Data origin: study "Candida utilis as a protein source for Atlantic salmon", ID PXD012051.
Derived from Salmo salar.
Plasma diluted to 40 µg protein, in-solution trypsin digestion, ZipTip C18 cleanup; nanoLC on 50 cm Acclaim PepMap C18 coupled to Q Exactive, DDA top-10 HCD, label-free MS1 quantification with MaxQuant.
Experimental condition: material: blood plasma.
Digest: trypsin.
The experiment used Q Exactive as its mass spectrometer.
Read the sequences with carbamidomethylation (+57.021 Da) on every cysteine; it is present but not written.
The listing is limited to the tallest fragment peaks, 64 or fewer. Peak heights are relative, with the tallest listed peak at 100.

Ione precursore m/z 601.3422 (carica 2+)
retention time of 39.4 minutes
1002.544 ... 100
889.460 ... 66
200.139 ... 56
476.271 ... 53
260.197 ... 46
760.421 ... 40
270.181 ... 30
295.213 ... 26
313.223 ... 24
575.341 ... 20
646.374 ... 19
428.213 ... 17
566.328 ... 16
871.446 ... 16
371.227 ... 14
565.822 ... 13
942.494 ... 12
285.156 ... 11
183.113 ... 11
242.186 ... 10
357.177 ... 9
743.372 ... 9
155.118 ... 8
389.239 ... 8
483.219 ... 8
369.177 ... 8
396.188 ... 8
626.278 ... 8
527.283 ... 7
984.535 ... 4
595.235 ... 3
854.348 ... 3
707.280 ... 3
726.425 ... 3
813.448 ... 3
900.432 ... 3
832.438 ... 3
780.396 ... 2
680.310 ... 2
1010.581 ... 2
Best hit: AKIENAVSELK (0.50); else AKLENAVSELK (0.50)
The sequence fits with Ile and with Leu.
Precursor neutral mass: 1200.670 Da
Marked peaks (first sequence):
183.113  b2-NH3+
200.139  b2+
242.186  y2-H2O+
260.197  y2+
285.156  int(NAV)
295.213  b3-H2O+
313.223  b3+
357.177  int(IEN)
371.227  y3-H2O+
389.239  y3+
428.213  int(IENA)
476.271  y4+
565.822  y10++
566.328  y10++ 13C
575.341  y5+
646.374  y6+
726.425  b7+
760.421  y7+
813.448  b8+
871.446  y8-H2O+
889.460  y8+
942.494  b9+
984.535  y9-H2O+
1002.544  y9+